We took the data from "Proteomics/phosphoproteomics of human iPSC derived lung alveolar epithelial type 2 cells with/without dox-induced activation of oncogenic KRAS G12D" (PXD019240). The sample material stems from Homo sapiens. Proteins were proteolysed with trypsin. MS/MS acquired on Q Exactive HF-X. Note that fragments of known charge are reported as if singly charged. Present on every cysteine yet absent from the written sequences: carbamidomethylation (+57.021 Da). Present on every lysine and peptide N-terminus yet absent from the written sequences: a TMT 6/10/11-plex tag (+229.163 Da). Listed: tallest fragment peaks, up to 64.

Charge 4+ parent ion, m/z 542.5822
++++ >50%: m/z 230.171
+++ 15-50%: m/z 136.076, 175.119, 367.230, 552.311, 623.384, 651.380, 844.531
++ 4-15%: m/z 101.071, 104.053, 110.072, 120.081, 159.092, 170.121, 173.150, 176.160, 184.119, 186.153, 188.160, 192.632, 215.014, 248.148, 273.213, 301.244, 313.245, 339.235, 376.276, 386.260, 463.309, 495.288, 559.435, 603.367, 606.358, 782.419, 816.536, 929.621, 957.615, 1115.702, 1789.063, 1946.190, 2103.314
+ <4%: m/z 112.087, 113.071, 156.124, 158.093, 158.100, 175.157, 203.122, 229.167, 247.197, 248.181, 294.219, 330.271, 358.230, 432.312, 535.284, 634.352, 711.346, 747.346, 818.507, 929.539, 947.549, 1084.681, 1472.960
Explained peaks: y1 +K (376.276), y2 +S (463.309), b1^2 +K (294.219), b4 +AGE (844.531), b5 +I (957.615), y4-CH4SO (603.367), a1 (559.435), a4 (816.536), a5 (929.621), imm M (104.053), imm W (159.092), intact tag (230.171)
Hits: {"KAGEIWKGM[Oxidation]SK": "leaning", "KAGEIW[Oxidation]KGMSK": "doubtful"}
These differ only in where the modification sits.
Precursor neutral mass: 2166.300 Da